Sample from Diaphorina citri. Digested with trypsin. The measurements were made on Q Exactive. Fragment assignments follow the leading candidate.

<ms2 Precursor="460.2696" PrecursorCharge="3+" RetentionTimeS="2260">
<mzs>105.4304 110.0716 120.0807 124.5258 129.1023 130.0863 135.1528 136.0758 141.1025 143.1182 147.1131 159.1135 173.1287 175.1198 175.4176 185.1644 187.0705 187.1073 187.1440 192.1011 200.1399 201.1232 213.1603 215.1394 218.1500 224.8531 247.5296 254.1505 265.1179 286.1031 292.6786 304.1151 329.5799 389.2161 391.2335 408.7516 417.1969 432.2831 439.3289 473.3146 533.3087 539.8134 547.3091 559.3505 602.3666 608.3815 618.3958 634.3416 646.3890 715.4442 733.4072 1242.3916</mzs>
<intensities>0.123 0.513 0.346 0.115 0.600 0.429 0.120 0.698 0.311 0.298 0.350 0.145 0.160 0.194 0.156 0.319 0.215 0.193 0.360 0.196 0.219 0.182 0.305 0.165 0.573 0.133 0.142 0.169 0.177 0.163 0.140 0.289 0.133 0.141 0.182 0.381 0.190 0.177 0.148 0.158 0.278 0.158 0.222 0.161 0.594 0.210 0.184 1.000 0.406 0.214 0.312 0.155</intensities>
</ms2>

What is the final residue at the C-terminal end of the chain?
Lysine, written K.

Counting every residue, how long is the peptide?
Number of residues: 13.

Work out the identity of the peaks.
y6: 634.3416
y1-H2O: 129.1023
y2: 218.1500
y1-NH3: 130.0863
b6: 646.3890
y1: 147.1131
imm F: 120.0807
y7: 733.4072
internal SDT: 304.1151
b5: 533.3087
y5: 547.3091
y2-H2O: 200.1399
internal SDTI: 417.1969
a6: 618.3958
y2-NH3: 201.1232
y4: 432.2831
internal SDT-H2O: 286.1031

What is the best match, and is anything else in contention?
KVFTGIVSDTIAK
Assignment confidence: 0.99

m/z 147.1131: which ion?
Ion y1 is the peak at m/z 147.1131: the last residue (K), charge 1+.

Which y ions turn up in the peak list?
y1, y2, y4, y5, y6 and y7.

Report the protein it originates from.
LOW QUALITY PROTEIN: apolipophorins-like (LOC103505251, A0A3Q0IJI9), residues 3069 to 3081.